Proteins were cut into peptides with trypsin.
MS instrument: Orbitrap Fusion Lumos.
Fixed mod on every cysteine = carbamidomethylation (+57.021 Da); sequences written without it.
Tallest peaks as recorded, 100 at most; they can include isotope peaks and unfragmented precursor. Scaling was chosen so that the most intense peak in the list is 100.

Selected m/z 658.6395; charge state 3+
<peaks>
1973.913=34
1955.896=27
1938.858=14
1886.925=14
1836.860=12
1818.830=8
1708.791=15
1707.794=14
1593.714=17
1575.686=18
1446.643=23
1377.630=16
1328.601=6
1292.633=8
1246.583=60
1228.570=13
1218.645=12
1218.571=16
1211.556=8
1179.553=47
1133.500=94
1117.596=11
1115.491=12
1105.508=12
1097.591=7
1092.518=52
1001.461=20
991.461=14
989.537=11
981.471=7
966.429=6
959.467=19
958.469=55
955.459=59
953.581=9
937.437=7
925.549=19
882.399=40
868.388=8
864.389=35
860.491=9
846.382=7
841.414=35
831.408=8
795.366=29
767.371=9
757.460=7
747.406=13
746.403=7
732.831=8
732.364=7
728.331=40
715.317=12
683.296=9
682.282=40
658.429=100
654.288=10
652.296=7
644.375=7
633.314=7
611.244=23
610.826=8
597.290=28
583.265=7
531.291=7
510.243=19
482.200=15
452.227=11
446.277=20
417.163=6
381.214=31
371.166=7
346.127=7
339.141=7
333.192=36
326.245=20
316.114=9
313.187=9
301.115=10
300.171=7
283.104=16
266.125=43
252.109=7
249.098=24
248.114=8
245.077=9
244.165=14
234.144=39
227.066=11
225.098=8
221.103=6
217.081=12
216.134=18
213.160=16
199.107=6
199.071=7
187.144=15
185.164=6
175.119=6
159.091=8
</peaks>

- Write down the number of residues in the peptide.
  It has 17 residues.

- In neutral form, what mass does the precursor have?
  Taking the proton mass 1.00728 off the m/z and then multiplying by 3 gives 1972.897 Da.

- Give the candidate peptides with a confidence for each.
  {"HQTDEALSHNLMSEFSK": "99%"}

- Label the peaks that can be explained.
  TD-H2O internal (199.07), y2-H2O (216.13), TD internal (217.08), SH internal (225.10), DE-H2O internal (227.07), y2 (234.14), DE internal (245.08), b2-H2O (248.11), b2-NH3 (249.10), HN internal (252.11), b2 (266.13), DEA internal (316.11), SHN internal (339.14), TDE internal (346.13), y3 (381.21), TDEA internal (417.16), LSHN internal (452.23), b4 (482.20), y5 (597.29), b5 (611.24), a6 (654.29), b6 (682.28), y6 (728.33), b13 2+ (732.83), a7 (767.37), b7 (795.37), y7 (841.41), y15-NH3 2+ (846.38), b8-H2O (864.39), b8 (882.40), y8 (955.46), y9 (1092.52), a10 (1105.51), b10-H2O (1115.49), b10 (1133.50), y10 (1179.55), b11-H2O (1228.57), b11 (1246.58), y11 (1292.63), b12 (1377.63), b13-H2O (1446.64), b14-H2O (1575.69), b14 (1593.71), y16-H2O (1818.83), y16 (1836.86), p (1973.91)

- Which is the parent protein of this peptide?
  Uncharacterized protein (g.27100, A0A1B6GAV1, Cuerna arida), residues 181 to 197 (other genes whose proteins hold it: 1).

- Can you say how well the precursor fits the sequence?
  We calculate m/z 658.6389, so the error is +0.9 ppm.